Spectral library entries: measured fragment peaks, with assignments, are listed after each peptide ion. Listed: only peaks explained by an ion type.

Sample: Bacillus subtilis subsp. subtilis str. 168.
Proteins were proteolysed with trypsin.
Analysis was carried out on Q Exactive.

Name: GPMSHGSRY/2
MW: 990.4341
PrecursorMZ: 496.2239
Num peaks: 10
104.054 18 immonium M
110.072 10 immonium H
127.087 84 a2
155.082 100 b2
225.099 11 internal SH
268.112 11 b3-18
482.234 49 y4
619.294 34 y5
706.325 57 y6
837.363 30 y7
Assignment confidence: high, 99%